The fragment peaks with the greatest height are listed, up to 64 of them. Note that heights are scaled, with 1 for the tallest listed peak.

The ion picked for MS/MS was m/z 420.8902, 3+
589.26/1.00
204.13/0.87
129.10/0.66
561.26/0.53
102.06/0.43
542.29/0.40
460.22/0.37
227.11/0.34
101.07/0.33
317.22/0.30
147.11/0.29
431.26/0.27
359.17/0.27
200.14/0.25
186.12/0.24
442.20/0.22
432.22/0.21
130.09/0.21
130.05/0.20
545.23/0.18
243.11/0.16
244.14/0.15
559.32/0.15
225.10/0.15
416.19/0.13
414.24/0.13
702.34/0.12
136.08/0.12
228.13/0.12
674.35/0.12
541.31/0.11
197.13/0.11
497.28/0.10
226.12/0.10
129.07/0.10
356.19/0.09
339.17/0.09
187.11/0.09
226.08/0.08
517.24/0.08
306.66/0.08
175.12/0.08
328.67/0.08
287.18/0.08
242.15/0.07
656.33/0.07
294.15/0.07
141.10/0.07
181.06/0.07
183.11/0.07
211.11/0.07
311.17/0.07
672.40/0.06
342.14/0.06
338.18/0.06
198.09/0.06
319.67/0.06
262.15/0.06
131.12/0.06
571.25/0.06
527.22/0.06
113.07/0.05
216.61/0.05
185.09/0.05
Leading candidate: SRDTELQNLGK
Estimated probability: 0.99
Elemental formula: C51H89N17O20 | Calculated monoisotopic mass: 1259.6470 Da | Explained intensity: 75% | Measured neutral mass: 1259.649 Da | Residues the ladder does not order: S1-R2
Peak annotations: Imm-Q 101.07; Imm-E 102.06; y1-H2O 129.10; y1-NH3 130.09; y1 147.11; y2-H2O 186.12; y2-NH3 187.11; int. NL-CO 200.14; y2 204.13; b2-NH3 227.11; int. NL 228.13; int. LQ 242.15; int. QN 243.11; b2 244.14; y3 317.22; b3-NH3 342.14; int. LQN 356.19; b3 359.17; y4-NH3 414.24; y4 431.26; a4 432.22; b4-H2O 442.20; b4 460.22; y5-NH3 542.29; y5 559.32; a5 561.26; b5-H2O 571.25; b5 589.26; y6 672.40; a6 674.35; b6 702.34

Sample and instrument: The proteins underwent trypsin digestion. Acquired on Q Exactive.